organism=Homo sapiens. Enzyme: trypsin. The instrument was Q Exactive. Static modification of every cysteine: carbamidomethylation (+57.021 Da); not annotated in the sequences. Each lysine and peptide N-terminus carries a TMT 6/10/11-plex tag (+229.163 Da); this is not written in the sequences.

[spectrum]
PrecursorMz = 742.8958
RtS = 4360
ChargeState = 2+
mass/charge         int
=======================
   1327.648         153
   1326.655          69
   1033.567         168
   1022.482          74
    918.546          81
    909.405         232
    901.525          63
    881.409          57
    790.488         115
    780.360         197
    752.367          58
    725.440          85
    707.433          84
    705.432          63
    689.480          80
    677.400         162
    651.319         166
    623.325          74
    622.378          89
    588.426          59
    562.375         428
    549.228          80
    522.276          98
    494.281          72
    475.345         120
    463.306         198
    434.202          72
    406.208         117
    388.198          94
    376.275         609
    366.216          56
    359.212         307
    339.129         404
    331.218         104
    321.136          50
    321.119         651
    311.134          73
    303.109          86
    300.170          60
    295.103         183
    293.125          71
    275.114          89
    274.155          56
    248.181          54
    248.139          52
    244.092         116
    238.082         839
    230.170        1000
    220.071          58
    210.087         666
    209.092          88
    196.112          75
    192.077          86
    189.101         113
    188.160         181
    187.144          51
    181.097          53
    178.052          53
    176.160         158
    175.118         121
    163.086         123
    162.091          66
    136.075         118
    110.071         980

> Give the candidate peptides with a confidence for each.
1. EYEEEISK, probability 99%

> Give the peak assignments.
230.17	intact tag
376.28	y1
359.21	b1
909.41	b5
463.31	y2
780.36	b4
651.32	b3
136.08	imm. Y
331.22	a1
522.28	b2
623.33	a3
1022.48	b6
494.28	a2
705.43	y4
752.37	a4
881.41	a5

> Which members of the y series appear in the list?
y1, y2 and y4.

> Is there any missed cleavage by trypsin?
Missed cleavages: none.

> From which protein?
E3 ubiquitin-protein ligase RNF168 (RNF168, Q8IYW5), residues 119 to 126; number of other genes with the same peptide: 1.

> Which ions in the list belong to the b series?
b1, b2, b3, b4, b5 and b6.